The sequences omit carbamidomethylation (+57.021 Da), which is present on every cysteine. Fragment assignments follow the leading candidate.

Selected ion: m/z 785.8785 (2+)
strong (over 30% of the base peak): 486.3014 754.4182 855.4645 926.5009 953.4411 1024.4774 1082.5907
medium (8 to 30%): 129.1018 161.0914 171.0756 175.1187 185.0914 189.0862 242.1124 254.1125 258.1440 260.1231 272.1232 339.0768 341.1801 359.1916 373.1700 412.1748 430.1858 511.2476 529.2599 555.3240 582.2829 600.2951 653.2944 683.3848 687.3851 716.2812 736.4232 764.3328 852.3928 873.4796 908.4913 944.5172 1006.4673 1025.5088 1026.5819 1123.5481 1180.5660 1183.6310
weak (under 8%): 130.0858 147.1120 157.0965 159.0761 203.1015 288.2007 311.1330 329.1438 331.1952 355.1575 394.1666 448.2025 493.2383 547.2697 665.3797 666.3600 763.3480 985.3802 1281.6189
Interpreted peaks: {"175.1187": "y1", "288.2007": "y2", "486.3014": "y4", "653.2944": "y5", "852.3928": "y7", "953.4411": "y8", "1024.4774": "y9", "1123.5481": "y10", "1180.5660": "y11", "1281.6189": "y12", "189.0862": "b2", "448.2025": "b5", "547.2697": "b6", "555.3240": "y5-H3PO4", "683.3848": "y6-H3PO4", "763.3480": "y6-H2O", "764.3328": "y6-NH3", "754.4182": "y7-H3PO4", "855.4645": "y8-H3PO4", "926.5009": "y9-H3PO4", "1006.4673": "y9-H2O", "1082.5907": "y11-H3PO4", "1183.6310": "y12-H3PO4", "171.0756": "b2-H2O", "272.1232": "b3-H2O", "373.1700": "b4-H2O", "529.2599": "b6-H2O", "600.2951": "b7-H2O", "161.0914": "a2", "129.1018": "int(GV-CO)", "157.0965": "int(GV)", "159.0761": "int(TG)", "185.0914": "int(TT-H2O)", "203.1015": "int(TT)", "242.1124": "int(TTG-H2O)", "258.1440": "int(TGV)", "260.1231": "int(TTG)", "359.1916": "int(TTGV)"}
Candidate: TSTTGVATAQS[Phospho]PTLR - very strong, 98%
PTMs: phosphorylation on S11; Molecular formula: C61H108N19O27P; Precursor error: +1.6 ppm; Share of listed intensity explained: 75%; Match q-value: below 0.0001; Neutral mass: 1569.742 Da

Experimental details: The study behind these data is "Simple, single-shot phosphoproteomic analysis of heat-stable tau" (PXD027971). The study covers Macaca mulatta and Rattus norvegicus. The study develops an antibody-free, single-shot LC-MS/MS method to profile phosphorylation across the whole heat-stable tau protein, first in young versus aged rat frontal cortex and then in rhesus macaque prefrontal cortex. Macaques of different ages, young (<18 years) and aged (>18 years), including an aged animal with known low tau phosphorylation, were analysed. Each sample was run as total lysate and after TiO2 phosphopeptide enrichment, using either DTT or TCEP reduction. The sample: material: dorsolateral prefrontal cortex; time: 25.3 years of age; age group: aged; extract: heat-stable fraction, TiO2 phosphopeptide enrichment. Protease: trypsin. Measured on Q Exactive.